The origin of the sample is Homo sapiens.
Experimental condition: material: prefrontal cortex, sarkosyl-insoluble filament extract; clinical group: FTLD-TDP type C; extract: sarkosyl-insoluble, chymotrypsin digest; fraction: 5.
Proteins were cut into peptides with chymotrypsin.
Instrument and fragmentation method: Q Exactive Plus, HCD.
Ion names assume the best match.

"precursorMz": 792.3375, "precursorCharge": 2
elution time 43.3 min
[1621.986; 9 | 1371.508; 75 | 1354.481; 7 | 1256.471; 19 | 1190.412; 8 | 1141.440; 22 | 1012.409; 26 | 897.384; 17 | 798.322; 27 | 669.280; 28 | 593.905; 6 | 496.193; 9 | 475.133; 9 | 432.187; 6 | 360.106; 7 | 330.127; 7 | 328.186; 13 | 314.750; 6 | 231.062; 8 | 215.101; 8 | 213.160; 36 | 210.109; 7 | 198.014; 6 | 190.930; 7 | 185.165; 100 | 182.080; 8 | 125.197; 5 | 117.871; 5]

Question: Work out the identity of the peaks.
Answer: 182.080 -> y1, 185.165 -> a2, 213.160 -> b2, 215.101 -> int. VD, 231.062 -> int. DD, 328.186 -> b3, 330.127 -> int. VDD, 669.280 -> y5, 798.322 -> y6, 897.384 -> y7, 1012.409 -> y8, 1141.440 -> y9, 1256.471 -> y10, 1354.481 -> y11-NH3, 1371.508 -> y11

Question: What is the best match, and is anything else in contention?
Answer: IVDDEDVESRDEY
Est. probability: 99%

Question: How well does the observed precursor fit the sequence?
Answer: Computed m/z 792.3390, giving -1.9 ppm error.

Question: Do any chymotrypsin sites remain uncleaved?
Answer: Missed cleavages: none.

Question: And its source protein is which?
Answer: Regulating synaptic membrane exocytosis protein 2 (RIMS2, Q9UQ26), residues 339 to 351.

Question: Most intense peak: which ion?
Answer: The peak at m/z 185.165 comes from a2, that is, the first 2 residues (IV), charge 1+, minus CO.